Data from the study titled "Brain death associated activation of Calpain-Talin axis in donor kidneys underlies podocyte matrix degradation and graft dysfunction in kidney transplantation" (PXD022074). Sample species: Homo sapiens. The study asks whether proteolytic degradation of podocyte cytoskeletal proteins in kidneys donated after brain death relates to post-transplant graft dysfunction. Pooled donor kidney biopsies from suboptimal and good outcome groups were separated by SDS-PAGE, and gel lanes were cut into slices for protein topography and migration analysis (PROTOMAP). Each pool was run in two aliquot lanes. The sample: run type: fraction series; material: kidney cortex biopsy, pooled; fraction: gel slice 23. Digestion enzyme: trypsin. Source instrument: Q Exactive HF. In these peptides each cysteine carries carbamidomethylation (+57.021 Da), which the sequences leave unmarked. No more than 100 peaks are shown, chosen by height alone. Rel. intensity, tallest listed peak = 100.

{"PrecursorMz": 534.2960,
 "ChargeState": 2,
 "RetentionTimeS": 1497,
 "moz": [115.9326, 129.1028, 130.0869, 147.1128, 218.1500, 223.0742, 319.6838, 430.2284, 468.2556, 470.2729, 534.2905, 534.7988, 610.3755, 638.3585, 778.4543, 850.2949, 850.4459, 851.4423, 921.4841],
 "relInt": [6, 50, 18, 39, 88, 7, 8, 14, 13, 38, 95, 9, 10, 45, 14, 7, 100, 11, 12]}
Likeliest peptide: (+26)-VRGEVAPDAK
Confidence: 0.35
Close rivals: another sequence or form (0.65)
Measured neutral mass: 1066.577 Da
Assigned peaks: y1 (147.1128), y2 (218.1500), y4 (430.2284), b4 (468.2556), b6 (638.3585), b6++ (319.6838), b8 (850.4459), b9 (921.4841), y1-H2O (129.1028), y1-NH3 (130.0869), b8 iso1 (851.4423)